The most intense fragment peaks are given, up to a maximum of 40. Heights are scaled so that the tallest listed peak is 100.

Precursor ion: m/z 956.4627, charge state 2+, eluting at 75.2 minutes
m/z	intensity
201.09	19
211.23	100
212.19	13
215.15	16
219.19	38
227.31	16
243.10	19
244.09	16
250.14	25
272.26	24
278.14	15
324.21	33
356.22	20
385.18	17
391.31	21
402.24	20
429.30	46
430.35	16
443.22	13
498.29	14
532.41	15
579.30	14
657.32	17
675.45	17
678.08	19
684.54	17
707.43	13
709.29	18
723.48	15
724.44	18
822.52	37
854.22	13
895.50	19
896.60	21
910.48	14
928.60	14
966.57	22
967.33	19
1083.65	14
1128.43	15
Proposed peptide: ELLSSYEFNGDDIPIIS
Match probability: 0.99
Molecular formula: C86H130N18O31
Calculated monoisotopic mass: 1910.9149 Da
Explained intensity: 32%
Bond coverage: 8 of 16
Fragment assignments:
- 429.30: y4
- 219.19: y2
- 822.52: b7
- 356.22: b3
- 243.10: b2
- 201.09: y2-H2O
- 675.45: b6-H2O
- 657.32: y6
- 215.15: a2
- 430.35: y4 isotope
- 1083.65: b9
- 443.22: b4

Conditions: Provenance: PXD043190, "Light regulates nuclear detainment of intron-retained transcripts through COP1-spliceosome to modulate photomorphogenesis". Source organism: Arabidopsis thaliana. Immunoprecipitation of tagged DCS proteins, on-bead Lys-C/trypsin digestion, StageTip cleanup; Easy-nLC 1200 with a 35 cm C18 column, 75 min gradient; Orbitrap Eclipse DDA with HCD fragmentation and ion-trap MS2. Conditions of this sample: genotype: DCS4 overexpression (Flag tag); treatment: immunoprecipitation bait DCS4 (Flag tag). Digestion was done with trypsin. Fragmentation = HCD. Fragment masses are of low resolution, good to about 0.5 m/z.